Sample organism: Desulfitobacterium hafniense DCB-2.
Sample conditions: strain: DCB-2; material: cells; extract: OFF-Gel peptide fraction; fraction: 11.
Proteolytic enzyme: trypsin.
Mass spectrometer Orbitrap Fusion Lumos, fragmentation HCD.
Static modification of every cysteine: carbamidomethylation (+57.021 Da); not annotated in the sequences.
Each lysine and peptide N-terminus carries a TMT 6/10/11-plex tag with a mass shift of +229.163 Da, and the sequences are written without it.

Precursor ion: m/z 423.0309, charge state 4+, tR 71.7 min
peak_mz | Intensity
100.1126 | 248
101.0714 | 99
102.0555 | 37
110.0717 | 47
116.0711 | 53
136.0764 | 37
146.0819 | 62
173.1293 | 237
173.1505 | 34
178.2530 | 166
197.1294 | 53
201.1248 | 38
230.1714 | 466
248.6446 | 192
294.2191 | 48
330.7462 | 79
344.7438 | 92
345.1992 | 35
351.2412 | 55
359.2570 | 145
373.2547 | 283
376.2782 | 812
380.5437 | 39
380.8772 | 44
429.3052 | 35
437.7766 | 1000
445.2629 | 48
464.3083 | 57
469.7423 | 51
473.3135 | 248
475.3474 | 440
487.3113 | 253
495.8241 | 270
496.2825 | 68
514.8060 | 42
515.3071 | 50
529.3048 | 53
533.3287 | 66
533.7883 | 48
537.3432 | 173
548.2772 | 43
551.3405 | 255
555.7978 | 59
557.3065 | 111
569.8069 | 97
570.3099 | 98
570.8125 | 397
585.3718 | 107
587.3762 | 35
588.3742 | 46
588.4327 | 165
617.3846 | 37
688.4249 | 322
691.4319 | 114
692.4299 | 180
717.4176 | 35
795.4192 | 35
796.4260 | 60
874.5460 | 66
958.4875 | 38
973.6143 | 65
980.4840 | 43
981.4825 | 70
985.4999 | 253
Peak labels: y1 +K = 376.2782; y2 +V = 475.3474; y3 +L = 588.4327; b1²⁺ +K = 294.2191; b2²⁺ +T = 344.7438; b3²⁺ +G = 373.2547; b4 +E = 874.5460; b4²⁺ = 437.7766; b5 +V = 973.6143; b5²⁺ = 487.3113; b6²⁺ +Q = 551.3405; immonium Q = 101.0714; immonium E = 102.0555; whole tag = 230.1714
Possible identities:
1) KTGEVQLVK: very high, 99%
PTMs: only the fixed ones; Chemical formula: C68[13C]12H140N15[15N]3O20; Monoisotopic mass: 1688.0805 Da; Intensity explained: 45%; Bonds covered: 8 of 8; Organism: Desulfitobacterium hafniense; Neutral mass: 1688.094 Da; Order not shown by the fragments: none